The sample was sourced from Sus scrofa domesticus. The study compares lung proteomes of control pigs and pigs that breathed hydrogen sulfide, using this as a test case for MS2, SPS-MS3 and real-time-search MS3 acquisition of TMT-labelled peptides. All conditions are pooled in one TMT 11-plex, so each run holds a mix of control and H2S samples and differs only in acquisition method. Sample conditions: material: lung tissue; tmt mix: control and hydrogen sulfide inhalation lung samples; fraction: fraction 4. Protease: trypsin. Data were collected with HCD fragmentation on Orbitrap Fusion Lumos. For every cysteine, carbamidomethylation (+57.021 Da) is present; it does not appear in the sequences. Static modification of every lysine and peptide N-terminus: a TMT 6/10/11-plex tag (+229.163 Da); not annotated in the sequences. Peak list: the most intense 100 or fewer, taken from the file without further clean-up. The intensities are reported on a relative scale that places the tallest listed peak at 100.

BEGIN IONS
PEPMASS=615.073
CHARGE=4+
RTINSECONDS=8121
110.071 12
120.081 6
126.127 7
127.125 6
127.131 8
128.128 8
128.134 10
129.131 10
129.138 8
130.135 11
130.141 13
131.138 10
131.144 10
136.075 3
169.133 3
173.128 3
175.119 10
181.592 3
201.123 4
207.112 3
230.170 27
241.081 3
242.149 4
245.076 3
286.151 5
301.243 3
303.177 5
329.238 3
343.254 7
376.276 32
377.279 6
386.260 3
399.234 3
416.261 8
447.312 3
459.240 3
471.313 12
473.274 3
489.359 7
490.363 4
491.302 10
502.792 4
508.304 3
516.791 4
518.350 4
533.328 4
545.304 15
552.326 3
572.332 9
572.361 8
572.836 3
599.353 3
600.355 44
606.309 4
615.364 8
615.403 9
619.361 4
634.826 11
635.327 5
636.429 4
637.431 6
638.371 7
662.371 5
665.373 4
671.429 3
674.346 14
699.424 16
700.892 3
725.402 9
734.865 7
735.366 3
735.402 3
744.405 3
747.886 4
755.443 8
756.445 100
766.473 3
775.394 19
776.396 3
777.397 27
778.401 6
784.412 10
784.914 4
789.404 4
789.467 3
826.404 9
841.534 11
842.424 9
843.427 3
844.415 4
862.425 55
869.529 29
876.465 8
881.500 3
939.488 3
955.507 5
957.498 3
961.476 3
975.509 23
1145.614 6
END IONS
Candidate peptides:
* VGFEDVIAEPVSTHSFDK, carrying a sodium ion in place of a proton (+21.982 Da) at an undetermined site, 90%
Source protein: Caveolin-2 (CAV2, Q2QLE2)
Location: 51-68
Taxon: Sus scrofa
Fragment assignments: 110.071 (immonium H); 120.081 (immonium F); 126.127 (reporter); 127.125 (reporter); 127.131 (reporter); 128.128 (reporter); 128.134 (reporter); 129.131 (reporter); 129.138 (reporter); 130.135 (reporter); 130.141 (reporter); 131.138 (reporter); 131.144 (reporter); 230.170 (tag ion); 301.243 (a1); 329.238 (b1); 376.276 (y1); 377.279 (y1 isotope); 386.260 (b2); 491.302 (y2); 533.328 (b3); 638.371 (y3); 662.371 (b4); 725.402 (y4); 734.865 (y11²⁺); 735.366 (y11²⁺ isotope); 777.397 (b5); 778.401 (b5 isotope); 876.465 (b6)